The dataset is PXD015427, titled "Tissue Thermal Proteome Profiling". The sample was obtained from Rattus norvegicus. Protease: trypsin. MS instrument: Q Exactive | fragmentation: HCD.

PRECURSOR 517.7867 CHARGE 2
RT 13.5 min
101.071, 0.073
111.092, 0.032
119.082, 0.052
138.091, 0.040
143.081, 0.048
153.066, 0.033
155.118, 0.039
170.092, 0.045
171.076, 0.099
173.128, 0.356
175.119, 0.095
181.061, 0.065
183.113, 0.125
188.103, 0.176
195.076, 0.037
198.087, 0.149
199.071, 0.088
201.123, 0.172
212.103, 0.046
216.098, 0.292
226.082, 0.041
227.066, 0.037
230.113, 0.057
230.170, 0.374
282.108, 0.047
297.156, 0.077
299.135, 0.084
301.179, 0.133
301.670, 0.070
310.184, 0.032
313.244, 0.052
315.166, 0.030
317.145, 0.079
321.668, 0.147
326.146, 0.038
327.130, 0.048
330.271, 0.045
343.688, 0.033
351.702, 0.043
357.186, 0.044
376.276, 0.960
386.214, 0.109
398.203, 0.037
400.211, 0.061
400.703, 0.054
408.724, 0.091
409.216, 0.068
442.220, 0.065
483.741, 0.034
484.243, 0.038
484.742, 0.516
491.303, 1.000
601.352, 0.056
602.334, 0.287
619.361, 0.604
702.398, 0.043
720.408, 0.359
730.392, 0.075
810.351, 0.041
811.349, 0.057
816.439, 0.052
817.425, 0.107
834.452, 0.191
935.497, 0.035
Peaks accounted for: {"101.07": "imm. Q", "173.13": "a2+", "183.11": "b2-H2O+", "188.10": "int(TN-CO)", "198.09": "int(TN-H2O)", "201.12": "b2+", "212.10": "int(TQ-H2O)", "216.10": "int(TN)", "230.11": "int(TQ)", "230.17": "whole tag", "297.16": "b3-H2O+", "299.14": "int(TNT-H2O)", "315.17": "b3+", "317.15": "int(TNT)", "351.70": "y4-H2O++", "376.28": "y1+", "398.20": "b4-H2O+", "408.72": "y5-H2O++", "409.22": "y5-NH3++", "491.30": "y2+", "601.35": "y3-H2O+", "602.33": "y3-NH3+", "619.36": "y3+", "702.40": "y4-H2O+", "720.41": "y4+", "816.44": "y5-H2O+", "817.43": "y5-NH3+", "834.45": "y5+", "935.50": "y6+"}
ID: VTNTQDK(+229.16)
Confidence: 99%
Modifications: a TMT 6/10/11-plex tag on K7
Elemental formula: C40[13C]4H76N11[15N]O16
Calculated monoisotopic mass: 1033.5607 Da
Error: -1.8 ppm
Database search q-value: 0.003